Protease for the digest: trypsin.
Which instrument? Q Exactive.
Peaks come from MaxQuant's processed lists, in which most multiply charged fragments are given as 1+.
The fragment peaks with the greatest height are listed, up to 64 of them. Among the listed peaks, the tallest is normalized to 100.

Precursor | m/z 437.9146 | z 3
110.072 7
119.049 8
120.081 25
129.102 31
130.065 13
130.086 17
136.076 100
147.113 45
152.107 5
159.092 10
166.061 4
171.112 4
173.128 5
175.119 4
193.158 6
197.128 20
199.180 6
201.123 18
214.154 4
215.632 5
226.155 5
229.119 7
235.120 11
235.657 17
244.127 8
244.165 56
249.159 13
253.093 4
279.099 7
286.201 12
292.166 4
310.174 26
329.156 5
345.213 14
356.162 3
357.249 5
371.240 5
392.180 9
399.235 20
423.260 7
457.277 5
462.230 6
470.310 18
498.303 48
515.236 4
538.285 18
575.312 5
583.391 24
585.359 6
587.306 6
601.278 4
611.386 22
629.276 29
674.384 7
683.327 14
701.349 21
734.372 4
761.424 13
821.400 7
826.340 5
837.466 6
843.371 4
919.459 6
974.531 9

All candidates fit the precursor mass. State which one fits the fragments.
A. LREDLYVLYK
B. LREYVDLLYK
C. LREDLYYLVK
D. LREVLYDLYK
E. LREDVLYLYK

D
The number of matched b and y ions is 4 for A, 4 for B, 2 for C, 8 for D and 4 for E.

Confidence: almost certain
Peak labels: 129.10 y1-H2O; 130.09 y1-NH3; 136.08 Imm-Y; 147.11 y1; 292.17 y2-H2O; 310.17 y2; 371.24 a3; 392.18 int(LYD); 399.24 b3; 423.26 y3; 470.31 a4; 498.30 b4; 538.29 y4; 583.39 a5; 611.39 b5; 701.35 y5